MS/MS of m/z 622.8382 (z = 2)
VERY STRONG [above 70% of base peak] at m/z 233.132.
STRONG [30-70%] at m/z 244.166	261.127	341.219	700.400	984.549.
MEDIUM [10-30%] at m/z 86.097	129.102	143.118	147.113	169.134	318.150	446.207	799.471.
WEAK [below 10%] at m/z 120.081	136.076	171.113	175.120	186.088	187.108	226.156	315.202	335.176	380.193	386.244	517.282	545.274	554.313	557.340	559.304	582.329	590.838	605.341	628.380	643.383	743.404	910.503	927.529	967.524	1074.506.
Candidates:
  M[+15.9949]IGQVGSGIAAPK (prob. 99%)
PTMs: oxidation on M1; Precursor error: +1.9 ppm; Intensity explained: 74%; Source protein: Uncharacterized protein (WBGene00281265, A0A2A6BHI7); Observed mass: 1243.662 Da; Order not fixed by the main ion series: M1-I2, S7-I9
Labelled peaks:
ion	m/z
y1	147.113
y2	244.166
y3	315.202
y4	386.244
y7	643.383
y8	700.400
y9	799.471
y10	927.529
y11	984.549
b2	261.127
b3	318.150
b4	446.207
b5	545.274
y1-H2O	129.102
y2-H2O	226.156
y10-NH3	910.503
y11-NH3	967.524
a2	233.132
a5	517.282
p-CH4SO 2+	590.838
internal IG-CO	143.118
internal IG	171.113
internal GQ	186.088
immonium L/I	86.097

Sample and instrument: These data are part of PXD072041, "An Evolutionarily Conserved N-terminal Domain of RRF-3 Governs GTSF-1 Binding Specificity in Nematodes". Organisms in this study: Caenorhabditis briggsae and Pristionchus pacificus. Experimental condition: material: whole animals (gravid adults); genotype: wild type; treatment: IgG control (rabbit IgG); time: adult; extract: immunoprecipitation. The digest was prepared with trypsin. How were the spectra acquired? On Q Exactive Plus, using HCD.